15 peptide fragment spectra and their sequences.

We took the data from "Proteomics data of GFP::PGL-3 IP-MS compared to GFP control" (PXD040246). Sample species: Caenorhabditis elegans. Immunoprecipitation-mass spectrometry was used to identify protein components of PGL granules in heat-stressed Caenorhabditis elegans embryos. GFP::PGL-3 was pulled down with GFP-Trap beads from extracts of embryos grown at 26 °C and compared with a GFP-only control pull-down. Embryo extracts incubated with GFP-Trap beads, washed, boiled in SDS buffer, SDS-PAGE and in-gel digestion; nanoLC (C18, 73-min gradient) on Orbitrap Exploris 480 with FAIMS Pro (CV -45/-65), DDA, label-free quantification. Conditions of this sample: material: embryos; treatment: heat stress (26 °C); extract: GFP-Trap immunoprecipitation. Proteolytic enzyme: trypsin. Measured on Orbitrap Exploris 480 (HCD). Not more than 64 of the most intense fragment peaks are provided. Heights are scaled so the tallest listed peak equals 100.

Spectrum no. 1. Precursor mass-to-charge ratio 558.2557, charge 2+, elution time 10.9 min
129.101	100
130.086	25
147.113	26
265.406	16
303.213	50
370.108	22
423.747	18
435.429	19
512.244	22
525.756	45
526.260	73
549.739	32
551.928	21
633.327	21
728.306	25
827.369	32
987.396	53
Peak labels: 129.101 y1-H2O; 130.086 y1-NH3; 147.113 y1; 526.260 y4; 549.739 p-NH3²⁺; 728.306 y6; 827.369 y7; 987.396 y8
Call: KC[Carbamidomethyl]VSDYTDK (confident, 99%)
PTMs: carbamidomethylation on C2
Molecular formula: C46H74N12O18S
Bond coverage: 5 of 8
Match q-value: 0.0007
Order not fixed by the main ion series: S4-D5, Y6-D8

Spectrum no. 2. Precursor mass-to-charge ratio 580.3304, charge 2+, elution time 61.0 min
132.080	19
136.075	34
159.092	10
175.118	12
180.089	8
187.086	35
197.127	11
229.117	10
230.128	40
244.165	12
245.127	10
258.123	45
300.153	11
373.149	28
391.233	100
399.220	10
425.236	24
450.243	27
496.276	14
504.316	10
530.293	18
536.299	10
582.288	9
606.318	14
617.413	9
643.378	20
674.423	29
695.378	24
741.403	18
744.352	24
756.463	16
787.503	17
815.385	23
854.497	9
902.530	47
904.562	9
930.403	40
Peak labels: 159.092 immonium W; 229.117 internal-DL; 230.128 a2; 245.127 internal-PF; 258.123 b2; 373.149 b3; 391.233 y3; 399.220 internal-DLGI; 504.316 y4; 536.299 y9-NH3²⁺; 674.423 y6; 787.503 y7; 902.530 y8
Call: AWDLGIIPFK (confident, 99%)
PTMs: none
Molecular formula: C58H86N12O13
Bond coverage: 5 of 9
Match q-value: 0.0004
Order not fixed by the main ion series: A1-W2, G5-I6, P8-K10

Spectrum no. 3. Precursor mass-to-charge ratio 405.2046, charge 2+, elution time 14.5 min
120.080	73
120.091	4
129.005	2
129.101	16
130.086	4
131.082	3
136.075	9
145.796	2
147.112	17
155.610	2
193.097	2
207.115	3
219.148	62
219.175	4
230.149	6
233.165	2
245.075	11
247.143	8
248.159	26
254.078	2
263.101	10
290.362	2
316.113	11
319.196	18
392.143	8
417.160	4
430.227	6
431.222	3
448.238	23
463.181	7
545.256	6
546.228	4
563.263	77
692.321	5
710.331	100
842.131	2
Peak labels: 120.080 immonium F; 129.101 y1-H2O; 130.086 y1-NH3; 147.112 y1; 219.148 a2; 230.149 y2-H2O; 245.075 internal-DE; 247.143 b2; 248.159 y2; 263.101 internal-FD; 316.113 internal-DEA; 319.196 y3; 392.143 internal-FDE; 417.160 internal-DEAT; 430.227 y4-H2O; 448.238 y4; 463.181 internal-FDEA; 545.256 y5-H2O; 563.263 y5; 692.321 y6-H2O; 710.331 y6
Call: VFDEATK (confident, 99%)
PTMs: none
Molecular formula: C36H56N8O13
Bond coverage: 6 of 6
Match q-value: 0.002
Order not fixed by the main ion series: none

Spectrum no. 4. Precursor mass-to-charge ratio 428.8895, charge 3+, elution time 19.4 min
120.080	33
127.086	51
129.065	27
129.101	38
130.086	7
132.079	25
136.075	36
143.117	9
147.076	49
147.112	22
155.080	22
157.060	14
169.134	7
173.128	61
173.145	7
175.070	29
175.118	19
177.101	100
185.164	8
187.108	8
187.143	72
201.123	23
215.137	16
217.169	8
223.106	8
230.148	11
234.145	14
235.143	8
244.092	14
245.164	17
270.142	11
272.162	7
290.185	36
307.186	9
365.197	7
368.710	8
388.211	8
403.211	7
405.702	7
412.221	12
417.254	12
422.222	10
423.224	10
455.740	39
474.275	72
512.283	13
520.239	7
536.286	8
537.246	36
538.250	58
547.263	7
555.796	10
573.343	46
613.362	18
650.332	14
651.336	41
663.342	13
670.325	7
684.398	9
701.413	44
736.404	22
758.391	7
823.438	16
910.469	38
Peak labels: 136.075 immonium Y; 147.076 a2; 157.060 b2-H2O; 175.070 b2; 175.118 y1; 244.092 b3-H2O; 368.710 y7²⁺; 412.221 y8²⁺; 417.254 y4; 455.740 y9²⁺; 474.275 y5; 512.283 y10²⁺; 547.263 b12-NH3²⁺; 555.796 y11²⁺; 573.343 y6; 736.404 y7; 823.438 y8; 910.469 y9
Call: SSSLSSYVGGGKR (confident, 99%)
PTMs: none
Molecular formula: C53H89N17O20
Bond coverage: 9 of 12
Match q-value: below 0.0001
Order not fixed by the main ion series: G10-K12

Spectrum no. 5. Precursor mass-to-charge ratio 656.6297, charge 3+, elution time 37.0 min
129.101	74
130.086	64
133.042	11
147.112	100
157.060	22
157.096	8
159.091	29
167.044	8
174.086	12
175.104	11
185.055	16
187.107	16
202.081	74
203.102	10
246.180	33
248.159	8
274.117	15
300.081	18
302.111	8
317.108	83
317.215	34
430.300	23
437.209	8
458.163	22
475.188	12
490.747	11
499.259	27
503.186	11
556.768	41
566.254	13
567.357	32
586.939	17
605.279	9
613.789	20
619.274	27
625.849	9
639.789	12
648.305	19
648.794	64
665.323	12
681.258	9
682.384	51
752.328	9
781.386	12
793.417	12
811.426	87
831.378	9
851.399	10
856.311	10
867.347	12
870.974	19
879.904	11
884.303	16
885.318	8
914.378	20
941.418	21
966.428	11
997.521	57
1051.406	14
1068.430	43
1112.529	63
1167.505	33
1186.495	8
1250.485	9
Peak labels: 129.101 y1-H2O; 130.086 y1-NH3; 133.042 immonium C(cam); 147.112 y1; 175.104 a2; 203.102 b2; 781.386 y6; 914.378 b8; 941.418 y7
Call: TTTDHQTEIC[Carbamidomethyl]QDMFLK (probable, 90%)
PTMs: carbamidomethylation on C10
Molecular formula: C82H130N22O30S2
Bond coverage: 5 of 15
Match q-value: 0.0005
Order not fixed by the main ion series: T3-E8, Q11-L15

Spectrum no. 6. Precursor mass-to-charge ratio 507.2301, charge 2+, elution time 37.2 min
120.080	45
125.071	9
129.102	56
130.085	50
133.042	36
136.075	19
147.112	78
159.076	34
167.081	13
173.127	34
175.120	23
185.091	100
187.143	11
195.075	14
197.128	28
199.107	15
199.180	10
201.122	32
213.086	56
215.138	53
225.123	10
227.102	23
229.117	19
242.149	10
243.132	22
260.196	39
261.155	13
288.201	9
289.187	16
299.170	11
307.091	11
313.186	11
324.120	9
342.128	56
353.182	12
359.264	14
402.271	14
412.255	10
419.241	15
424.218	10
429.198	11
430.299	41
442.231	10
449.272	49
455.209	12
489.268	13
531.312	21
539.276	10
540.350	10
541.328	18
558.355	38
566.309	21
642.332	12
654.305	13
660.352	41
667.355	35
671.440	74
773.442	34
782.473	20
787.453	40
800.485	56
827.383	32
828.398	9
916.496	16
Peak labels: 120.080 immonium F; 133.042 immonium C(cam); 159.076 a2; 175.120 y1; 288.201 y2; 419.241 y3; 566.309 y4; 667.355 y5; 827.383 y6
Call: DAC[Carbamidomethyl]TFMLR (probable, 90%)
PTMs: carbamidomethylation on C3
Molecular formula: C42H68N12O13S2
Bond coverage: 6 of 7
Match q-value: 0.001
Order not fixed by the main ion series: D1-A2

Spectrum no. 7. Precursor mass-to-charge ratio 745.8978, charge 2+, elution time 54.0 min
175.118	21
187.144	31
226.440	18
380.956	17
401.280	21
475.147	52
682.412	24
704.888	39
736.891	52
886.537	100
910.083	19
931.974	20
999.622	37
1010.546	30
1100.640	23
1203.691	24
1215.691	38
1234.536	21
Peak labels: 175.118 y1; 401.280 y3; 475.147 b4-NH3; 736.891 p-H2O²⁺; 886.537 y8; 999.622 y9; 1215.691 y11
Call: QM[Oxidation]DTLGEVVTLIR (probable, 90%)
PTMs: oxidation on M2
Molecular formula: C63H111N17O22S
Bond coverage: 5 of 12
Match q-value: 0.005
Order not fixed by the main ion series: Q1-M2, D3-T4, G6-T10

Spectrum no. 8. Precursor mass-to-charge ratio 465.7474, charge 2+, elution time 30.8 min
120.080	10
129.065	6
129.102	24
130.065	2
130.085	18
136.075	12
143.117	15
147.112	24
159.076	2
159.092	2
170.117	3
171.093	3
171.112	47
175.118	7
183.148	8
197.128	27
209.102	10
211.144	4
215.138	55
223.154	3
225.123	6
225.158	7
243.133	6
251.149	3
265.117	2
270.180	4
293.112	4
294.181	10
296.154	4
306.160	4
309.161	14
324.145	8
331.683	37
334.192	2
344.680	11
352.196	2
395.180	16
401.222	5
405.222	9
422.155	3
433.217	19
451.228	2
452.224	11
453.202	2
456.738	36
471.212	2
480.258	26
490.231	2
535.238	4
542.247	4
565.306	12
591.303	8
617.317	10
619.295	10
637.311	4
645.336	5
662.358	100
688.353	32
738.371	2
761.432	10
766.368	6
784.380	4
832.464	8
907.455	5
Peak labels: 120.080 immonium F; 129.102 y1-H2O; 130.085 y1-NH3; 147.112 y1; 159.092 immonium W; 209.102 internal-AH; 215.138 a2; 225.123 b2-H2O; 243.133 b2; 294.181 y2; 309.161 y4²⁺; 324.145 internal-HW; 344.680 y5²⁺; 395.180 internal-AHW; 401.222 y6²⁺; 433.217 b4-H2O; 451.228 b4; 456.738 p-H2O²⁺; 471.212 internal-HWF; 480.258 y3; 542.247 internal-AHWF; 617.317 y4; 619.295 b5-H2O; 637.311 b5; 688.353 y5; 766.368 b6-H2O; 784.380 b6
Call: EIAHWFK (confident, 99%)
PTMs: none
Molecular formula: C46H63N11O10
Bond coverage: 6 of 6
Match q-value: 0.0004
Order not fixed by the main ion series: none

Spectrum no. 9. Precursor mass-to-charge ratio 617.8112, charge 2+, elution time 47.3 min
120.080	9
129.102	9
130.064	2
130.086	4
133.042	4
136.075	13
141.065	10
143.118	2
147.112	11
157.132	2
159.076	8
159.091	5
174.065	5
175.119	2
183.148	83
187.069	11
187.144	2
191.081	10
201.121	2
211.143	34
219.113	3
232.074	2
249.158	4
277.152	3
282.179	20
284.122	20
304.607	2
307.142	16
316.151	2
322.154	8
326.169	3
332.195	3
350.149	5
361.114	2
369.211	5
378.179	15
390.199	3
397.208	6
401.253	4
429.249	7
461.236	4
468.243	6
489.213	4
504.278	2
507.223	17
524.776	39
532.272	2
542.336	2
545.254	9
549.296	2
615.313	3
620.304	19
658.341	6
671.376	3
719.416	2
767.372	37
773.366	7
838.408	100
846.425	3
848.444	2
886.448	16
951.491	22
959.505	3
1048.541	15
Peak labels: 120.080 immonium F; 129.102 y1-H2O; 130.086 y1-NH3; 133.042 immonium C(cam); 147.112 y1; 159.076 a2; 183.148 internal-PI-CO; 187.069 b2; 211.143 internal-PI; 219.113 internal-AF; 232.074 internal-AC[Carbamidomethyl]; 282.179 internal-PIA; 284.122 b3; 307.142 y2; 326.169 internal-DPI; 332.195 internal-IAF; 361.114 internal-EAC[Carbamidomethyl]; 369.211 a4; 378.179 y3; 390.199 internal-FIE; 397.208 b4; 429.249 internal-PIAF; 461.236 internal-AFIE; 468.243 b5; 489.213 y4-H2O; 507.223 y4; 524.776 y9²⁺; 615.313 b6; 620.304 y5; 671.376 internal-PIAFIE; 767.372 y6; 838.408 y7; 951.491 y8; 1048.541 y9
Call: ADPIAFIEAC[Carbamidomethyl]K (confident, 99%)
PTMs: carbamidomethylation on C10
Molecular formula: C55H87N13O17S
Bond coverage: 9 of 10
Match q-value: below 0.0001
Order not fixed by the main ion series: A1-D2

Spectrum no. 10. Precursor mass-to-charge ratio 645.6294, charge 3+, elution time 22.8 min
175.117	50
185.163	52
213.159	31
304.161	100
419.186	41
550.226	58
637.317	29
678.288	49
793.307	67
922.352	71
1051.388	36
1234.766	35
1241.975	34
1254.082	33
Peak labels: 175.117 y1; 185.163 a2; 213.159 b2; 304.161 y2; 419.186 y3; 550.226 y4; 678.288 y5; 793.307 y6; 922.352 y7; 1051.388 y8
Call: IVKEGDELEEDQMDER (confident, 99%)
PTMs: none
Molecular formula: C78H127N21O34S
Bond coverage: 9 of 15
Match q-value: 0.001
Order not fixed by the main ion series: I1-V2, K3-L8

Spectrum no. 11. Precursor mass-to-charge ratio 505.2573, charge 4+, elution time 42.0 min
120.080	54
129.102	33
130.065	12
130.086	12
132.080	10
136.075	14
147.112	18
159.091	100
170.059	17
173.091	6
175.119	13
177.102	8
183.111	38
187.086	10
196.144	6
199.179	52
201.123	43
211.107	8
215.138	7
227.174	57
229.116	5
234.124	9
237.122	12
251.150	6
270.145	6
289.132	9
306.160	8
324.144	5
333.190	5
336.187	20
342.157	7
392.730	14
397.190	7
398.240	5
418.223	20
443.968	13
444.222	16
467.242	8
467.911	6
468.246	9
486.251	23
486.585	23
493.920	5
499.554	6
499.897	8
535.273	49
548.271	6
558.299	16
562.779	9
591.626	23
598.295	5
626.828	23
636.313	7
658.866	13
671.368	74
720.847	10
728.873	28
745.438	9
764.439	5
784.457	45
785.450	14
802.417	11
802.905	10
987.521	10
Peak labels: 120.080 immonium F; 129.102 y1-H2O; 130.086 y1-NH3; 147.112 y1; 159.091 immonium W; 201.123 a2; 211.107 b2-H2O; 229.116 b2; 333.190 y2; 342.157 internal-GFH; 397.190 b3-H2O; 418.223 y10³⁺; 444.222 y3-NH3; 467.242 y11³⁺; 486.251 y12³⁺; 486.585 y12³⁺ 13C; 535.273 y13³⁺; 558.299 y9²⁺; 626.828 y10²⁺; 728.873 y12²⁺
Call: EVWFGFHQSVRPSQWK (confident, 99%)
PTMs: none
Molecular formula: C96H132N26O23
Bond coverage: 8 of 15
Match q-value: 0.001
Order not fixed by the main ion series: E1-V2, Q8-Q14

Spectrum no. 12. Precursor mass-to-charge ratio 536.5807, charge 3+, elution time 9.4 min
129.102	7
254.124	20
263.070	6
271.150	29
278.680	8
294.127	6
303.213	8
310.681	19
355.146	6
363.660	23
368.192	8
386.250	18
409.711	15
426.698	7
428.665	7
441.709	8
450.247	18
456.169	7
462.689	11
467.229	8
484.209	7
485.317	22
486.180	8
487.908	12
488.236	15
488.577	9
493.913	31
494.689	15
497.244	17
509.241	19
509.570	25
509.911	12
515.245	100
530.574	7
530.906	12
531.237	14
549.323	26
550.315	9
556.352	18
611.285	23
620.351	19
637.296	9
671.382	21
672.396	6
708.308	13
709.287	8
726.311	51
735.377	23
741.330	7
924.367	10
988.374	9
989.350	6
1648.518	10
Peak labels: 129.102 y1-H2O; 254.124 b2-NH3; 263.070 internal-DM[Oxidation]; 271.150 b2; 278.680 y5-CH4SO²⁺; 303.213 y2; 310.681 y5²⁺; 355.146 b6-NH3²⁺; 363.660 b6²⁺; 368.192 y6²⁺; 386.250 y3-CH4SO; 409.711 y7-CH4SO²⁺; 428.665 b7-NH3²⁺; 441.709 y7²⁺; 450.247 y3; 456.169 internal-PEND; 485.317 y4-CH4SO; 486.180 b8-NH3²⁺; 494.689 b8²⁺; 497.244 b4; 515.245 p-CH4SO³⁺; 530.574 p-H2O³⁺; 530.906 p-NH3³⁺; 531.237 p-NH3³⁺ 13C; 556.352 y5-CH4SO; 611.285 b5; 620.351 y5; 671.382 y6-CH4SO; 708.308 b6-H2O; 709.287 b6-NH3; 726.311 b6; 735.377 y6; 988.374 b8
Call: NRPENDM[Oxidation]DAVM[Oxidation]RK (confident, 99%)
PTMs: oxidation on M7 and oxidation on M11
Molecular formula: C62H106N22O24S2
Bond coverage: 8 of 12
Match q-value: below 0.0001
Order not fixed by the main ion series: N1-R2, P3-E4, A9-V10, R12-K13

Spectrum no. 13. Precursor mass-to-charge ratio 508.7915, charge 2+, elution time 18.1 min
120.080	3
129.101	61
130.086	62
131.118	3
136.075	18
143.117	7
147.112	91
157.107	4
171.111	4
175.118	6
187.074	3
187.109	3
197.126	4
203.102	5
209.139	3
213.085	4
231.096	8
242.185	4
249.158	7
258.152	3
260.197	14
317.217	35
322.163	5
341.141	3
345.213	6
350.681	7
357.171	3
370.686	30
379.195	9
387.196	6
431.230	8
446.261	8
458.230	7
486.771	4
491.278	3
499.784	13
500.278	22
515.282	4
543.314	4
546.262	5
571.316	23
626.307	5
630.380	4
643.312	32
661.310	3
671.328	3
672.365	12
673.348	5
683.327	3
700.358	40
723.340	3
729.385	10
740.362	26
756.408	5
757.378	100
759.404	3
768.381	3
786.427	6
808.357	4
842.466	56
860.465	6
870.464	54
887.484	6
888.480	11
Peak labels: 129.101 y1-H2O; 130.086 y1-NH3; 143.117 internal-GL-CO; 147.112 y1; 171.111 internal-GL; 203.102 internal-TE-CO; 213.085 internal-TE-H2O; 231.096 internal-TE; 242.185 y2-H2O; 258.152 b2; 260.197 y2; 317.217 y3; 350.681 b6²⁺; 370.686 b7-NH3²⁺; 379.195 b7²⁺; 387.196 b3; 446.261 y4; 458.230 b4; 499.784 p-H2O²⁺; 500.278 p-NH3²⁺; 571.316 b5; 630.380 y6; 672.365 a6; 683.327 b6-NH3; 700.358 b6; 729.385 a7; 740.362 b7-NH3; 757.378 b7; 842.466 y8-H2O; 860.465 y8; 870.464 b8
Call: RTEALEGLK (confident, 99%)
PTMs: none
Molecular formula: C43H77N13O15
Bond coverage: 8 of 8
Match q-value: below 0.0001
Order not fixed by the main ion series: none

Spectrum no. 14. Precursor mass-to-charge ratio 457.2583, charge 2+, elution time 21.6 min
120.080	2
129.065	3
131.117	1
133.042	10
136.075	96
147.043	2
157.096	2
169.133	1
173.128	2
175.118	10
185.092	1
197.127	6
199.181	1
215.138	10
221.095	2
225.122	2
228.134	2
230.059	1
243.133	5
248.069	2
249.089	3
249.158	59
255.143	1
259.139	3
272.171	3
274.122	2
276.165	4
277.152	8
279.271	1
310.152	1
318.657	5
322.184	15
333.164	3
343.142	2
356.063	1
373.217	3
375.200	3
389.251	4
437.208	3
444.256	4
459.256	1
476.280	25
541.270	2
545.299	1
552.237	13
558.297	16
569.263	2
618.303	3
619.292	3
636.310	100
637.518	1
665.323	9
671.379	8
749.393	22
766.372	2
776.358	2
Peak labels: 175.118 y1; 215.138 a2; 225.122 b2-H2O; 243.133 b2; 255.143 y2-NH3; 272.171 y2; 373.217 y3; 444.256 y4; 541.270 y5-NH3; 558.297 y5; 671.379 y6
Call: ELINATPR (probable, 90%)
PTMs: none
Molecular formula: C39H68N12O13
Bond coverage: 6 of 7
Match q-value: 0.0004
Order not fixed by the main ion series: E1-L2

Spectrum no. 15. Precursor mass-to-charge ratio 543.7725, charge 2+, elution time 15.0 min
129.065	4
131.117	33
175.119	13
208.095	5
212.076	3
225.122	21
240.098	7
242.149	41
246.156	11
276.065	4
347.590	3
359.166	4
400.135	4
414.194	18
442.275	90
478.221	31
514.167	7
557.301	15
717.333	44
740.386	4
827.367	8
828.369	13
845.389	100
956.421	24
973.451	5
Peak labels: 175.119 y1; 225.122 b2-NH3; 242.149 b2; 246.156 y2; 276.065 internal-C[Carbamidomethyl]D; 359.166 y6²⁺; 414.194 y7-H2O²⁺; 442.275 y4; 478.221 y8-H2O²⁺; 557.301 y5; 717.333 y6; 828.369 y7-NH3; 845.389 y7; 956.421 y8-NH3; 973.451 y8
Call: IQQC[Carbamidomethyl]DPVAR (confident, 99%)
PTMs: carbamidomethylation on C4
Molecular formula: C44H75N15O15S
Bond coverage: 7 of 8
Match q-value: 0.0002
Order not fixed by the main ion series: P6-V7